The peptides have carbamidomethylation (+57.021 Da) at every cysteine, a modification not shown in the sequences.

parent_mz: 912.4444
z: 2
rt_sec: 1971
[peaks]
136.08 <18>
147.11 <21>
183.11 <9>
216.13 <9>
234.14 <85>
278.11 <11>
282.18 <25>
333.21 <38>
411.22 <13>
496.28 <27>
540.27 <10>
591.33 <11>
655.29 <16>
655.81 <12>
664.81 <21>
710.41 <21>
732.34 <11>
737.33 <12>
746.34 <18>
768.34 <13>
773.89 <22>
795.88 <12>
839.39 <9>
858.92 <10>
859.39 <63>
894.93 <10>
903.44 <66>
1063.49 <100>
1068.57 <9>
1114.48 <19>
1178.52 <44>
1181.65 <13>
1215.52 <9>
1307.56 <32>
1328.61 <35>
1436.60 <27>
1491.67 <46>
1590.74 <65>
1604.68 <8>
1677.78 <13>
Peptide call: YNSYDISRDTLYVSK (99%)
PTMs: none | Chemical formula: C81H122N20O28 | Share of listed intensity explained: 61% | Bonds covered: 9 of 14 | Observed mass: 1822.874 Da | Residues the ladder does not order: Y1-N2, S3-D5, S7-D9
Matched peaks: 147.11 y1+, 234.14 y2+, 333.21 y3+, 496.28 y4+, 710.41 y6+, 1068.57 y9+, 1181.65 y10+, 591.33 y10++, 773.89 y13++, 278.11 b2+, 1114.48 b9+, 1215.52 b10+, 1328.61 b11+, 664.81 b11++, 1491.67 b12+, 746.34 b12++, 1590.74 b13+, 795.88 b13++, 1677.78 b14+, 839.39 b14++, 216.13 y2-H2O+, 655.81 b11-H2O++, 737.33 b12-H2O++, 903.44 p-H2O++, 136.08 imm Y

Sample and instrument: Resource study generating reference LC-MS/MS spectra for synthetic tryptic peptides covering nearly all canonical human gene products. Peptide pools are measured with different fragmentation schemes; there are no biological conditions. The technique used to fragment the peptides was HCD. Source: synthetic peptides.